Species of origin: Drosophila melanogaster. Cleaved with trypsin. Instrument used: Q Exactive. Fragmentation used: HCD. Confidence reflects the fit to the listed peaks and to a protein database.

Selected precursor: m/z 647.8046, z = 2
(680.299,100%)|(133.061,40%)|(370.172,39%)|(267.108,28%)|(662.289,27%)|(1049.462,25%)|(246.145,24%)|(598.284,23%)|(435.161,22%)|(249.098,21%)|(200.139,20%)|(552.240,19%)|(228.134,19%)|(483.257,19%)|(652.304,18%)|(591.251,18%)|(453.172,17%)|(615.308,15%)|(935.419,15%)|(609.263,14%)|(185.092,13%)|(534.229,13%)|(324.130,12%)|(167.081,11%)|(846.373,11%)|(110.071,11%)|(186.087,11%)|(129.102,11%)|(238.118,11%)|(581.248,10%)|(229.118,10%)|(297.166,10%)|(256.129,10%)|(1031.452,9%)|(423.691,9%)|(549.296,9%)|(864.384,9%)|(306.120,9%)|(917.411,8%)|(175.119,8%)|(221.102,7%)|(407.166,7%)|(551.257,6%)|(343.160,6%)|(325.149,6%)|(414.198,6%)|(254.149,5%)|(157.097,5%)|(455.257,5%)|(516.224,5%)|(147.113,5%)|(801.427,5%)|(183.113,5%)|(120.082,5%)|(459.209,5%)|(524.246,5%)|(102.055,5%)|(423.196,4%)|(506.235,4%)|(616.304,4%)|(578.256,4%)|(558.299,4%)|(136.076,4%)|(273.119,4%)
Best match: EHGEVGAPSANLN - 99%
Mods: none; Formula: C53H83N17O21; Monoisotopic mass: 1293.5949 Da; Bond coverage: 10 of 12; Organism: Drosophila melanogaster; Cleavage: one end was not made by the enzyme; Order taken from the database: E1-H2, P8-S9
Labelled peaks:
| m/z | ion |
|---|---|
| 102.06 | a(1) |
| 110.07 | imm H |
| 129.10 | int VG-CO |
| 133.06 | y(1) |
| 157.10 | int VG |
| 167.08 | int PS-H2O |
| 185.09 | int PS |
| 186.09 | int AN |
| 228.13 | y(2)-H2O |
| 229.12 | y(2)-NH3 |
| 238.12 | int APS-H2O |
| 246.15 | y(2) |
| 249.10 | b(2)-H2O |
| 256.13 | int APS |
| 267.11 | b(2) |
| 273.12 | int SAN |
| 306.12 | b(3)-H2O |
| 324.13 | b(3) |
| 343.16 | y(3)-NH3 |
| 370.17 | int PSAN |
| 414.20 | y(4)-NH3 |
| 423.20 | int HGEV |
| 423.69 | b(9)-H2O++ |
| 435.16 | b(4)-H2O |
| 453.17 | b(4) |
| 459.21 | b(10)-H2O++ |
| 483.26 | int PSANL |
| 524.25 | a(5) |
| 534.23 | b(5)-H2O |
| 552.24 | b(5) |
| 591.25 | b(6)-H2O |
| 598.28 | y(6)-NH3 |
| 609.26 | b(6) |
| 615.31 | y(6) |
| 652.30 | a(7) |
| 662.29 | b(7)-H2O |
| 680.30 | b(7) |
| 846.37 | b(9)-H2O |
| 864.38 | b(9) |
| 917.41 | b(10)-H2O |
| 935.42 | b(10) |
| 1031.45 | b(11)-H2O |
| 1049.46 | b(11) |